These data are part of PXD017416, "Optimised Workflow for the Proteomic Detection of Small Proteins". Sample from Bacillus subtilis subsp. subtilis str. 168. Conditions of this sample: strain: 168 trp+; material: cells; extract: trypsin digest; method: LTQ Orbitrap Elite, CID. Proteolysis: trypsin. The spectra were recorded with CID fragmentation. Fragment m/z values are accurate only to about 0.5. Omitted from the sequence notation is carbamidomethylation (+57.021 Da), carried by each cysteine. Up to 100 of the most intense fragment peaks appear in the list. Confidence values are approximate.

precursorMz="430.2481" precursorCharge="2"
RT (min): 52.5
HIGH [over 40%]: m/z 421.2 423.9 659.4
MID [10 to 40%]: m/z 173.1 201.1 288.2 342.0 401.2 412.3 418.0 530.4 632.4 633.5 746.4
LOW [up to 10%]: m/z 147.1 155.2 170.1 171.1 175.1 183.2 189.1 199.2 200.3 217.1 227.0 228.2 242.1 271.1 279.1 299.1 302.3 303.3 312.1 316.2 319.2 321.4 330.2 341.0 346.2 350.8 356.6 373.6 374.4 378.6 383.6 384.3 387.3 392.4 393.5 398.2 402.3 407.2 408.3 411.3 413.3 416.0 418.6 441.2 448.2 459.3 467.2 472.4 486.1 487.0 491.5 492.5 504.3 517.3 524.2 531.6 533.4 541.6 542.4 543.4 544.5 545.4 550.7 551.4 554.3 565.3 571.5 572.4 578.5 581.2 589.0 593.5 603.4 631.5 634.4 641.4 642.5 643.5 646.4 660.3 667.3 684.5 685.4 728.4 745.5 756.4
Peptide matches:
#1 LSEELLR [0.99]
Elemental formula: C37H66N10O13
Precursor error: +0.7 ppm
Explained intensity: 44%
Bonds covered: 6 of 6
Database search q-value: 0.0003
Protein: Negative regulator of genetic competence ClpC/MecB (clpC, P37571)
Neutral mass: 858.482 Da
Order not shown by the fragments: none
Identified fragments:
- y5, 659.4
- parent-H2O^2+, 421.2
- y6, 746.4
- b2, 201.1
- y4, 530.4
- y2, 288.2
- y3, 401.2
- a2, 173.1
- y6-H2O, 728.4
- b3-H2O, 312.1
- y1, 175.1
- b3, 330.2
- b6, 685.4
- b5-H2O, 554.3
- b2-H2O, 183.2
- y3 iso1, 402.3
- b6-H2O, 667.3
- y2-NH3, 271.1
- b4-H2O, 441.2
- y5 iso1, 660.3